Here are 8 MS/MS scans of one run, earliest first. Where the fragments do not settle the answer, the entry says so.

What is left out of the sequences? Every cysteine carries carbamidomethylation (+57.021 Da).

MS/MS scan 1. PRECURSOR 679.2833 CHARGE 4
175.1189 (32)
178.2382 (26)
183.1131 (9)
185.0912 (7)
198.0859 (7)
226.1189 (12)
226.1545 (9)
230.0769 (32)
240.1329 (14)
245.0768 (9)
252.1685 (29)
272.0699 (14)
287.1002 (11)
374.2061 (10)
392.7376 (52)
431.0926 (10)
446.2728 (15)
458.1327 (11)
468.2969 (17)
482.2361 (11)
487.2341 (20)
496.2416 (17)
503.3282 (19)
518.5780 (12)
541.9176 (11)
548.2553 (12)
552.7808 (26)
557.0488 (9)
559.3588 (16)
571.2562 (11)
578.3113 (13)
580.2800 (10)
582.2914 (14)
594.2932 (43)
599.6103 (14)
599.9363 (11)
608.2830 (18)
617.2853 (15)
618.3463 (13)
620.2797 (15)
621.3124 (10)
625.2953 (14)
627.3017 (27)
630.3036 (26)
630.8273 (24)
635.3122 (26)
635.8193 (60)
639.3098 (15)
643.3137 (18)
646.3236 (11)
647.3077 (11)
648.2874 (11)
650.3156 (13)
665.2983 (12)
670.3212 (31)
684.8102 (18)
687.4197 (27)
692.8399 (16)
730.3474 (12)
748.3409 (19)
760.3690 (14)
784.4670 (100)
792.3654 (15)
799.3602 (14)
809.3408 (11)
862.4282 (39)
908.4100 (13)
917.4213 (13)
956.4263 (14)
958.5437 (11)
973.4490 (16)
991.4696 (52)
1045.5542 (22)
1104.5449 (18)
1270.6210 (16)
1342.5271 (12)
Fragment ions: 175.1189 y1, 503.3282 y4, 252.1685 y4^2+, 618.3463 y5, 374.2061 y6^2+, 862.4282 y7, 991.4696 y8, 496.2416 y8^2+, 1104.5449 y9, 552.7808 y9^2+, 230.0769 b2, 287.1002 b3, 643.3137 b6, 730.3474 b7, 973.4490 y8-18, 487.2341 y8-18^2+, 594.2932 y10-18^2+, 625.2953 b6-18, 799.3602 b8-98
First choice: NDGVKESS[+79.9663]ES[+79.9663]TNTTIEDEDTKVR
Probability correct: 0.20
Other possibilities: NDGVKES[+79.9663]SES[+79.9663]TNTTIEDEDTKVR, 0.15; NDGVKESSES[+79.9663]T[+79.9663]NTTIEDEDTKVR, 0.15; NDGVKESS[+79.9663]EST[+79.9663]NTTIEDEDTKVR, 0.10; anything else, 0.40
Positional isomers that this scan does not fully resolve.

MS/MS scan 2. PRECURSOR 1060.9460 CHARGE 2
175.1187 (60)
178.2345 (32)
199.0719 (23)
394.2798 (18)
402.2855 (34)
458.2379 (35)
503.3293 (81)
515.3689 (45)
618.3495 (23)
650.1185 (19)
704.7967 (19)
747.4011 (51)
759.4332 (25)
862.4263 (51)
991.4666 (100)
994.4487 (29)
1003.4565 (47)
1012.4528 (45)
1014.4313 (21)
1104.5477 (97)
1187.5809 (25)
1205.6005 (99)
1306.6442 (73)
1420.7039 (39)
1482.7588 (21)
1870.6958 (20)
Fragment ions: 175.1187 y1, 402.2855 y3, 503.3293 y4, 618.3495 y5, 747.4011 y6, 862.4263 y7, 991.4666 y8, 1104.5477 y9, 1205.6005 y10, 1306.6442 y11, 1420.7039 y12, 1187.5809 y10-18, 199.0719 b2-98
First choice: ES[+79.9663]SESTNTTIEDEDTKVR
Probability correct: 0.45
Other possibilities: ESS[+79.9663]ESTNTTIEDEDTKVR, 0.30; ESSES[+79.9663]TNTTIEDEDTKVR, 0.20
Positional isomers that this scan does not fully resolve.
Protein: Calcium/calmodulin-dependent protein kinase type II subunit alpha (Camk2a, P11798) | Location: 329-346

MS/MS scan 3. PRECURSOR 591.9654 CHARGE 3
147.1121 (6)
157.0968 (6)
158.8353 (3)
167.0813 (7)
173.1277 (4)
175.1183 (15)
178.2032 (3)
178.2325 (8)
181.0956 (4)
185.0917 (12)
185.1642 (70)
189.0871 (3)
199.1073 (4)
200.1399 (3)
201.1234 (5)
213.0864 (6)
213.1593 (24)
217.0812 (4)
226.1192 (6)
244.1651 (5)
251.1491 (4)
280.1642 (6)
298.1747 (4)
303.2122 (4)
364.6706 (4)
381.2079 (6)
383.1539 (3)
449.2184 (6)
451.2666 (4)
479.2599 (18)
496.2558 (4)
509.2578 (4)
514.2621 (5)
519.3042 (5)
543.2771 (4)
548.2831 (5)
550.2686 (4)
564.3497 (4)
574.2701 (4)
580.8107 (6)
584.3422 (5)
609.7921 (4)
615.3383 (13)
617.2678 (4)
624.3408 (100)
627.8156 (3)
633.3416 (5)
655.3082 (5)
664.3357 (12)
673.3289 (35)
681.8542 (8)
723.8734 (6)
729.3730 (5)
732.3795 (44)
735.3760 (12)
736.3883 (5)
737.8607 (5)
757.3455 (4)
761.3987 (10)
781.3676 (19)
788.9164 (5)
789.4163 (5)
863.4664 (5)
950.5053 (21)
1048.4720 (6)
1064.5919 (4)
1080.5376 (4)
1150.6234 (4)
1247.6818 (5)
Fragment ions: 175.1183 y1, 303.2122 y2, 1048.4720 y8, 673.3289 y11^2+, 781.3676 y13^2+, 213.1593 b2, 519.3042 y4-98, 735.3760 y6-98, 863.4664 y7-98, 950.5053 y8-98, 1150.6234 y10-98, 1247.6818 y11-98, 624.3408 y11-98^2+, 681.8542 y12-98^2+, 732.3795 y13-98^2+, 788.9164 y14-98^2+, 185.1642 a2, 157.0968 internal-PS-28, 167.0813 internal-PS-18, 173.1277 internal-SL-28, 185.0917 internal-PS, 189.0871 internal-TD-28, 201.1234 internal-SL, 213.0864 internal-DP, 217.0812 internal-TD, 280.1642 internal-PSL-18, 298.1747 internal-PSL, 789.4163 y14-98^2+ M+1
First choice: VITDPSLSKTDS[+79.9663]FKR
Probability correct: 0.95
Other possibilities: none found
Protein: Dual E2 ubiquitin-conjugating enzyme/E3 ubiquitin-protein ligase BIRC6 (Birc6, O88738) | Location: 4036-4050

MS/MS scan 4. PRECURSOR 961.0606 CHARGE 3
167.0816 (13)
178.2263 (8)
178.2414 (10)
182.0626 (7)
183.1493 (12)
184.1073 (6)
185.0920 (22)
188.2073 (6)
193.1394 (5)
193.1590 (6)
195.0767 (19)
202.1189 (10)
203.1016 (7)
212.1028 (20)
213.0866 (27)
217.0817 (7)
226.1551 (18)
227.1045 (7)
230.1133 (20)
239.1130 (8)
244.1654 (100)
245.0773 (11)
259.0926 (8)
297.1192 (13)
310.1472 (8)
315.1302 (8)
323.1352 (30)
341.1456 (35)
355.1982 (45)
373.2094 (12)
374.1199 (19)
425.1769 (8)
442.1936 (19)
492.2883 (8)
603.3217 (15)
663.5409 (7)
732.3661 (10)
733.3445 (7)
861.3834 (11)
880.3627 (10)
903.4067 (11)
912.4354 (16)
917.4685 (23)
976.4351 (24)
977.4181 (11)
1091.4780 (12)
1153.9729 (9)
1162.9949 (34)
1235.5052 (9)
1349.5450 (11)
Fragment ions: 244.1654 y2, 373.2094 y3, 603.3217 y5, 732.3661 y6, 976.4351 y8, 1349.5450 y11, 226.1551 y2-18, 355.1982 y3-18, 1162.9949 y20-17^2+, 213.0866 b2-18, 341.1456 b3-18, 442.1936 b4-98, 203.1016 a2, 202.1189 internal-TQ-28, 212.1028 internal-TQ-18, 217.0817 internal-SE, 227.1045 internal-EP, 230.1133 internal-TQ, 239.1130 internal-TH, 245.0773 internal-ED, 259.0926 internal-EE, 374.1199 internal-EED
First choice: ETQT[+79.9663]PLATHQSEEDEEDEEMVEPK
Probability correct: 0.40
Other possibilities: ETQTPLATHQS[+79.9663]EEDEEDEEMVEPK, 0.25; ET[+79.9663]QTPLATHQSEEDEEDEEMVEPK, 0.15; ETQTPLAT[+79.9663]HQSEEDEEDEEMVEPK, 0.10
Positional isomers that this scan does not fully resolve.
Protein: Cytoplasmic dynein 1 intermediate chain 1 (Dync1i1, O88485) | Location: 152-175

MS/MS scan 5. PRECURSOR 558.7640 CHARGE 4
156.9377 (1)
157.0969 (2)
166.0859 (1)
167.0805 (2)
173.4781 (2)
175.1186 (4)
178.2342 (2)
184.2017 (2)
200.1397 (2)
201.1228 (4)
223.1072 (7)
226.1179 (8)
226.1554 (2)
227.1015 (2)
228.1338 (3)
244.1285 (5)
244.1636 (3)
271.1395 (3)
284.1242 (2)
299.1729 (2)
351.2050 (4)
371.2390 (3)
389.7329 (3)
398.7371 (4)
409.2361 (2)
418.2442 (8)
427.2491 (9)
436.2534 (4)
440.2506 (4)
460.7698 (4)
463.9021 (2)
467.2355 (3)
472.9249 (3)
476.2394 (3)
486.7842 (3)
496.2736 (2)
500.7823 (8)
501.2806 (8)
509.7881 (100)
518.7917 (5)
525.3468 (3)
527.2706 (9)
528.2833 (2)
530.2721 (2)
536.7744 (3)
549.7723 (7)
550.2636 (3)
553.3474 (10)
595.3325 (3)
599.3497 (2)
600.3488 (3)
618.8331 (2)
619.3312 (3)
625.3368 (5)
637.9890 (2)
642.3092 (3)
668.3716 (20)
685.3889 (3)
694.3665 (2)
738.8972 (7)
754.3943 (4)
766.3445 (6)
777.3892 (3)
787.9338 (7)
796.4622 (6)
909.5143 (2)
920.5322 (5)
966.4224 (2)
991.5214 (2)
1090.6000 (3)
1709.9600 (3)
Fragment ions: 175.1186 y1, 527.2706 y5, 754.3943 y7, 528.2833 y10^2+, 625.3368 y12^2+, 228.1338 b3, 299.1729 b4, 642.3092 b7, 200.1397 a3
First choice: LGGAVEDSSS[+79.9663]PPSTLNLSGAHR
Probability correct: 0.60
Other possibilities: LGGAVEDS[+79.9663]SSPPSTLNLSGAHR, 0.15; LGGAVEDSS[+79.9663]SPPSTLNLSGAHR, 0.15
Positional isomers that this scan does not fully resolve.
Protein: Caytaxin (Atcay, Q8BHE3) | Location: 37-58

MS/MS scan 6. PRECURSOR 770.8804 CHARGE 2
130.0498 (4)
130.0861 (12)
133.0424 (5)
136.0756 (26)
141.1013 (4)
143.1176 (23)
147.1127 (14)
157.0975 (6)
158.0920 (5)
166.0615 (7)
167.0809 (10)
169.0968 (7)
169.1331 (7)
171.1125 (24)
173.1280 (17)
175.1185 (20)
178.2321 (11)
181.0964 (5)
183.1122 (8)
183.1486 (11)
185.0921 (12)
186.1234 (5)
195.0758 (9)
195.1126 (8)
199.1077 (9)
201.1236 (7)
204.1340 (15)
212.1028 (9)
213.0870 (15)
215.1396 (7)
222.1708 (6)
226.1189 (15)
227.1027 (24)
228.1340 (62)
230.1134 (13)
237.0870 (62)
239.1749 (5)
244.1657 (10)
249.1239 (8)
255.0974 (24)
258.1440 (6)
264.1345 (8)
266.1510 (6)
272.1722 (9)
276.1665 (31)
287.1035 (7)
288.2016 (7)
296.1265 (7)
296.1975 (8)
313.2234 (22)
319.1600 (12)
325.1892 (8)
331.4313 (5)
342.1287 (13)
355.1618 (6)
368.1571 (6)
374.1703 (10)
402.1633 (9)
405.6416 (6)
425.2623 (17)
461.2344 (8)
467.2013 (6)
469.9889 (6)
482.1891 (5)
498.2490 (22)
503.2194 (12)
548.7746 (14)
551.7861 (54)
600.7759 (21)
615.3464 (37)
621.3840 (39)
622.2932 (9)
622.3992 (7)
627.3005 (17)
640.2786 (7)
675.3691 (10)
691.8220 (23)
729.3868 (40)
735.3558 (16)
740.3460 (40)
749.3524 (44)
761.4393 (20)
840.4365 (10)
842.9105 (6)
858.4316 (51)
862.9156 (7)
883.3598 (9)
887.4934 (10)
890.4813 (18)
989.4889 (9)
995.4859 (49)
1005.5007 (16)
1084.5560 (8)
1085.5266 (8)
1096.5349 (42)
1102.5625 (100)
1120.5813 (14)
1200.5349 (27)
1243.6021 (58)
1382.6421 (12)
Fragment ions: 175.1185 y1, 288.2016 y2, 425.2623 y3, 621.3840 y5, 1200.5349 y10, 600.7759 y10^2+, 171.1125 b2, 228.1340 b3, 158.0920 y1-17, 761.4393 y7-98, 890.4813 y8-98, 1005.5007 y9-98, 1102.5625 y10-98, 551.7861 y10-98^2+, 735.3558 b8-18, 143.1176 a2, 342.1287 internal-PDE
First choice: GLGLPDEAS[+79.9663]PVHLR
Probability correct: 0.99
Other possibilities: none found
Protein: Phospholipid phosphatase-related protein type 3 (Plppr3, Q7TPB0) | Location: 418-431

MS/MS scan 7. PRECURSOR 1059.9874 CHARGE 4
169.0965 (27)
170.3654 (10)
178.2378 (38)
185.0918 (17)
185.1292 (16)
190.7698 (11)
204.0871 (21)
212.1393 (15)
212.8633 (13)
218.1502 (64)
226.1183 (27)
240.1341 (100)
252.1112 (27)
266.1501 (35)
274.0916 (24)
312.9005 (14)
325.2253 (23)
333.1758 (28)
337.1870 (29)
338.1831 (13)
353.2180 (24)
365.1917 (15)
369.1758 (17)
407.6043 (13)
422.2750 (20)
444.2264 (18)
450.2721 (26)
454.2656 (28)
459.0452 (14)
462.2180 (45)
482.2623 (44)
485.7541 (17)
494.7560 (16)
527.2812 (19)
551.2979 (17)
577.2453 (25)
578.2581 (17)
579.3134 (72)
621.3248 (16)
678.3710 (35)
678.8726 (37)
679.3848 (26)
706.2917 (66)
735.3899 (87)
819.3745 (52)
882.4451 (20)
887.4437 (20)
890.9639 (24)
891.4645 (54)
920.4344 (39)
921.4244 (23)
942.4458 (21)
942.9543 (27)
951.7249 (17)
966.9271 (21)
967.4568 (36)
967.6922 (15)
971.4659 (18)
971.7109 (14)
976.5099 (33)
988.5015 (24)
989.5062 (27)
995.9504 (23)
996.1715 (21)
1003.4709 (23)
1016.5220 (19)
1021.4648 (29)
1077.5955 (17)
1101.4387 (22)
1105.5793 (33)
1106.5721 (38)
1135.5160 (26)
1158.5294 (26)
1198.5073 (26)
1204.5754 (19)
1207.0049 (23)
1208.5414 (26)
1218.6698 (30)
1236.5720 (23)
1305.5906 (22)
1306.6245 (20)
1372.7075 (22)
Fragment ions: 218.1502 y2, 333.1758 y3, 462.2180 y4, 577.2453 y5, 706.2917 y6, 819.3745 y7, 920.4344 y8, 1021.4648 y9, 1135.5160 y10, 1236.5720 y11, 1003.4709 y9-18, 1305.5906 y12-98, 1207.0049 y22-18^2+, 240.1341 b3-98, 337.1870 b4-98, 266.1501 internal-PPA, 353.2180 internal-PAAL, 365.1917 internal-IHN, 369.1758 internal-PVDG, 450.2721 internal-PPAAL, 482.2623 internal-PAALE, 527.2812 internal-PQTTV, 579.3134 internal-PPAALE
First choice: GS[+79.9663]LPPAALEPQTTVIHNPVDGIKESSDS[+79.9663]TNTTIEDEDAK
Probability correct: 0.20
Other possibilities: GS[+79.9663]LPPAALEPQTTVIHNPVDGIKES[+79.9663]SDSTNTTIEDEDAK, 0.15; GS[+79.9663]LPPAALEPQTT[+79.9663]VIHNPVDGIKESSDSTNTTIEDEDAK, 0.15; GS[+79.9663]LPPAALEPQT[+79.9663]TVIHNPVDGIKESSDSTNTTIEDEDAK, 0.15; anything else, 0.35
Positional isomers that this scan does not fully resolve.

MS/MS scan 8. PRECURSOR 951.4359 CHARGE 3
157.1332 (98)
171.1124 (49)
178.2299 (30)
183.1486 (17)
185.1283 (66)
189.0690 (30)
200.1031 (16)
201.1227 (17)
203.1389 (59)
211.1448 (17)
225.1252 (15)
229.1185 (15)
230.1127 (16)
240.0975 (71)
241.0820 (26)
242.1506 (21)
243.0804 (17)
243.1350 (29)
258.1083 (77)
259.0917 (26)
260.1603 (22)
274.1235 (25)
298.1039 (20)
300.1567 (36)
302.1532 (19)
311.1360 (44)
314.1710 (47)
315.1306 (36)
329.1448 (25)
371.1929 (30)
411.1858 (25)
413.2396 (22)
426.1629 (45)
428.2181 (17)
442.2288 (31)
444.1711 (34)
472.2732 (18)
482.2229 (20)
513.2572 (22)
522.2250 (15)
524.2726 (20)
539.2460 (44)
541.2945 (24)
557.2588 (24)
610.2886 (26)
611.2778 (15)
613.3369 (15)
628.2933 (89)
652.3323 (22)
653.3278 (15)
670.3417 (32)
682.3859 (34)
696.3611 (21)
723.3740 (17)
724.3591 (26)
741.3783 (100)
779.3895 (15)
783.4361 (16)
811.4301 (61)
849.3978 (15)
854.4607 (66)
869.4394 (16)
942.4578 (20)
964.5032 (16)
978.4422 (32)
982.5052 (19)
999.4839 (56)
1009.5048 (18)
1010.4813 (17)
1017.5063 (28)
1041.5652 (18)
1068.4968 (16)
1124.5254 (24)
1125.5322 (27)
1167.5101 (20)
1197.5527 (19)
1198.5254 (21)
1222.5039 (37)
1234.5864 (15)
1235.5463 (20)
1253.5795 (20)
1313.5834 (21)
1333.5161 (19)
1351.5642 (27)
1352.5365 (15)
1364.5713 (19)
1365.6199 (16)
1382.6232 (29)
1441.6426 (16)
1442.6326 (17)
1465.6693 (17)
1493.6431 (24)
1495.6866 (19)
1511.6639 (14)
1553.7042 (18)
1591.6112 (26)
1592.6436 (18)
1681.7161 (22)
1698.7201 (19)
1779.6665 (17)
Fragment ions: 203.1389 y2, 260.1603 y3, 185.1283 b2, 314.1710 b3, 442.2288 b4, 628.2933 b6, 741.3783 b7, 854.4607 b8, 242.1506 y3-18, 1382.6232 y24-17^2+, 610.2886 b6-18, 964.5032 b9-18, 1553.7042 b14-98, 157.1332 a2, 300.1567 internal-ADL, 302.1532 internal-MGL, 311.1360 internal-EQA-18, 315.1306 internal-QAD, 329.1448 internal-EQA, 371.1929 internal-IEQ, 413.2396 internal-ADLL, 444.1711 internal-EQAD, 682.3859 internal-PRSVLE
First choice: AIEQADLLQEEDES[+79.9663]PRSVLEEMGLA
Probability correct: 0.65
Other possibilities: AIEQADLLQEEDESPRS[+79.9663]VLEEMGLA, 0.25
Positional isomers that this scan does not fully resolve.
Protein: AP-1 complex subunit sigma-1A (Ap1s1, P61967) | Location: 134-158

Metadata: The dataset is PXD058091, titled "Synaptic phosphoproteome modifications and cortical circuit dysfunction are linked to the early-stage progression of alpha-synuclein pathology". Organism(s): Mus musculus. Cortex homogenized in ammonium bicarbonate with inhibitors, acetone precipitated, reduced/alkylated (iodoethanol), barocycler trypsin digestion, C18 desalting, PolyMAC phosphopeptide enrichment; nanoLC C18 160-min gradient, Orbitrap Fusion Lumos DDA HCD. Sample details: strain: C57; material: sensorimotor cortex homogenate; treatment: alpha-synuclein preformed fibrils; time: 3 months post-injection; extract: phosphopeptide enrichment (PolyMAC). The peptides result from digestion with trypsin. Fragment spectra were generated by HCD and measured on Orbitrap Fusion Lumos.